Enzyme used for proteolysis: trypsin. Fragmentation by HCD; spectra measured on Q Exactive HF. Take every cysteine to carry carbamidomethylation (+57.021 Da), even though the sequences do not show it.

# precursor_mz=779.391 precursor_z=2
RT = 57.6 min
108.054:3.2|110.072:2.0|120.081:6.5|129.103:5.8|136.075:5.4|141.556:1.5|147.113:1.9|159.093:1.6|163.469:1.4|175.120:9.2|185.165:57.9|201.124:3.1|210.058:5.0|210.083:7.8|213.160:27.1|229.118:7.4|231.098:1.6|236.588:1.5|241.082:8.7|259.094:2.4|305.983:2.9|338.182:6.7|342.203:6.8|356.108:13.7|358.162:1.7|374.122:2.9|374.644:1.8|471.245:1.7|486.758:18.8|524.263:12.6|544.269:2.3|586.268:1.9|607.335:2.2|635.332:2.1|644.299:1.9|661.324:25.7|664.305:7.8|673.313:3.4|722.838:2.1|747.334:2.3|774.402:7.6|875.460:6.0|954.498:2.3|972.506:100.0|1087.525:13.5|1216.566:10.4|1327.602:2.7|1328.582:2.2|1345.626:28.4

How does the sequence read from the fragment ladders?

The precursor is at m/z 779.391, its charge is 2+, and its neutral mass is 1556.767 Da.

The y ions, taken from the C-terminus, build up from water plus a proton (19.018):
y1 175.120: +156.102 = R
y2 338.182: +163.062 = Y
y3 524.263: +186.081 = W
y4 661.324: +137.061 = H
y5 774.402: +113.078 = L/I
y6 875.460: +101.058 = T
y7 972.506: +97.046 = P
y8 1087.525: +115.019 = D
y9 1216.566: +129.041 = E
y10 1345.626: +129.060 = E
Between the last y ion and the whole peptide (MH+): 212.15 = a gap (could be L/I + V, in either order)

In the b series, reading runs from the N-terminus and begins at a proton (1.007):
b2 213.160: +212.153 = a gap (could be L/I + V, in either order)
b3 342.203: +129.043 = E
b4 471.245: +129.042 = E
b5 586.268: +115.023 = D

Partial sequence: [gap 212.153]EEDPTLHWYR. I and L are not distinguished.

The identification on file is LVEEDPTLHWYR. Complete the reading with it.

LV accounts for the 212.153 gap (calc. 212.152).
The peptide's calculated mass is 1556.762 Da.

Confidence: 0.99
Peak assignments:
m/z 110.07: Imm-H
m/z 136.08: Imm-Y
m/z 159.09: Imm-W
m/z 175.12: y1+
m/z 185.17: a2+
m/z 201.12: VE-CO internal
m/z 213.16: b2+
m/z 229.12: VE internal
m/z 231.10: EE-CO internal
m/z 241.08: EE-H2O internal
m/z 259.09: EE internal
m/z 338.18: y2+
m/z 342.20: b3+
m/z 356.11: EED-H2O internal
m/z 358.16: VEE internal
m/z 374.12: EED internal
m/z 471.25: b4+
m/z 486.76: y7++
m/z 524.26: y3+
m/z 544.27: y8++
m/z 586.27: b5+
m/z 635.33: PTLHW internal
m/z 644.30: y4-NH3+
m/z 661.32: y4+
m/z 664.31: y10-H2O++
m/z 673.31: y10++
m/z 722.84: y11++
m/z 774.40: y5+
m/z 875.46: y6+
m/z 954.50: y7-H2O+
m/z 972.51: y7+
m/z 1087.53: y8+
m/z 1216.57: y9+
m/z 1327.60: y10-H2O+
m/z 1328.58: y10-NH3+
m/z 1345.63: y10+